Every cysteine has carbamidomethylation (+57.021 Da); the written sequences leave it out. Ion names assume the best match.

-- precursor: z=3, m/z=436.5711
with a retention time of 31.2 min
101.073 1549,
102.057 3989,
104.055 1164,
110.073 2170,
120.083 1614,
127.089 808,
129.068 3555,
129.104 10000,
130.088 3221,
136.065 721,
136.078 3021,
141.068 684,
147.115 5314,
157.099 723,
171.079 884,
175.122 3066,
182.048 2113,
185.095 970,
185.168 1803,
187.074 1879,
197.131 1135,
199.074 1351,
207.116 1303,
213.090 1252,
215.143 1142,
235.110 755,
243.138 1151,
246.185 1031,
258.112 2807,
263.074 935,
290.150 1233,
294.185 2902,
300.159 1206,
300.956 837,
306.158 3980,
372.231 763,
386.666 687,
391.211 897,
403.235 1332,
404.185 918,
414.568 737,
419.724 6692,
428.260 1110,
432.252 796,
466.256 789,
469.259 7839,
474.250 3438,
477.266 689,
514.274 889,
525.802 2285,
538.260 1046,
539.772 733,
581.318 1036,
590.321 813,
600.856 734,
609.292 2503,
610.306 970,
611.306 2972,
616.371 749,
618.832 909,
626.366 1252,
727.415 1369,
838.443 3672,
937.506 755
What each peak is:
a2: 101.073
imm(E): 102.057
imm(H): 110.073
b2: 129.068
internal VG-CO: 129.104
internal VG: 157.099
y1: 175.122
internal GE: 187.074
internal EL-CO: 215.143
internal EL: 243.138
b3: 258.112
internal GEL: 300.159
y5++: 306.158
y7++: 391.211
y8++: 419.724
y9++: 469.259
y4: 474.250
y10++: 525.802
y11-H2O++: 581.318
y11++: 590.321
y5: 611.306
y12++: 618.832
y8: 838.443
y9: 937.506
Possible identities:
1. AGELVGGLHGQNR - 99%
Precursor mass error: +13.2 ppm | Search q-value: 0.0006 | Neutral mass: 1306.691 Da

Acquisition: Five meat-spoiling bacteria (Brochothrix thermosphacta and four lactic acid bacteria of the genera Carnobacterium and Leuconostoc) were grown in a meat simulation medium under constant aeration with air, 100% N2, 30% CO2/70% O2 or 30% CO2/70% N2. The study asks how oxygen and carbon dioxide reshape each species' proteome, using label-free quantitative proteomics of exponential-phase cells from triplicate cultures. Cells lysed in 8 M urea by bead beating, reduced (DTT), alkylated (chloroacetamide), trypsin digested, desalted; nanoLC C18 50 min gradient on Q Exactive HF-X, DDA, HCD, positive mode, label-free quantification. Sample conditions: material: bacterial cells; medium: meat simulation medium; time: exponential growth phase. The digestion used trypsin. The fragmentation method was HCD, and the measurements were made on Q Exactive HF-X.